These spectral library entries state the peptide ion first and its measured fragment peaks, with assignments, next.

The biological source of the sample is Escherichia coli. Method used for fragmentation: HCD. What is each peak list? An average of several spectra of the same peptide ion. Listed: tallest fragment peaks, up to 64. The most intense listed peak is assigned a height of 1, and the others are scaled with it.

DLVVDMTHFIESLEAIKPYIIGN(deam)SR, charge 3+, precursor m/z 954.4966
* 201.125, 0.264 [a2]
* 229.120, 0.481 [b2]
* 242.188, 0.044 [int(IK)]
* 261.125, 0.044 [int(PY)]
* 262.153, 0.916 [y2]
* 283.168, 0.033
* 328.189, 0.333 [b3]
* 374.211, 0.050 [int(PYI)]
* 377.181, 0.038 [y3]
* 434.203, 0.057 [y4]
* 457.270, 0.042
* 460.750, 0.037 [y8++]
* 524.798, 0.092 [y9++]
* 542.287, 0.046 [b5]
* 547.288, 0.058 [y5]
* 650.821, 0.031 [b11++]
* 660.371, 0.048 [y6]
* 685.332, 0.054 [b12-H2O++]
* 694.337, 0.039 [b12++]
* 741.873, 0.034 [b13-H2O++]
* 774.393, 0.039
* 787.441, 0.053
* 812.421, 0.035
* 815.399, 0.032 [b14++]
* 823.438, 0.048 [y7]
* 845.444, 0.079 [y22+++]
* 878.473, 0.058 [y23+++]
* 893.427, 0.034 [b8-H2O]
* 902.500, 0.058 [y16++]
* 903.489, 0.035
* 911.435, 0.049 [b8]
* 919.508, 0.100
* 920.491, 1.000 [y8]
* 976.040, 0.081 [y17++]
* 1044.569, 0.119 [y18++]
* 1048.587, 0.239 [y9]
* 1058.506, 0.091 [b9]
* 1095.097, 0.087 [y19++]
* 1160.617, 0.076 [y20++]
* 1161.654, 0.113
* 1162.674, 0.045
* 1171.590, 0.109 [b10]
* 1203.544, 0.040
* 1218.135, 0.167 [y21++]
* 1232.712, 0.083 [y11]
* 1267.664, 0.166 [y22++]
* 1274.589, 0.044
* 1301.183, 0.073
* 1301.660, 0.113
* 1302.627, 0.060
* 1317.199, 0.035 [y23++]
* 1361.755, 0.066 [y12]
* 1369.658, 0.075 [b12-H2O]
* 1373.655, 0.044
* 1387.670, 0.101 [b12]
* 1482.743, 0.047 [b13-H2O]
* 1486.739, 0.036
* 1500.755, 0.034 [b13]
* 1561.872, 0.039 [y14]
* 1629.798, 0.088 [b14]
* 1690.917, 0.056 [y15]
* 1700.834, 0.169 [b15]
* 1804.008, 0.034 [y16]
* 1813.932, 0.122 [b16]
Confidence in the match: 99%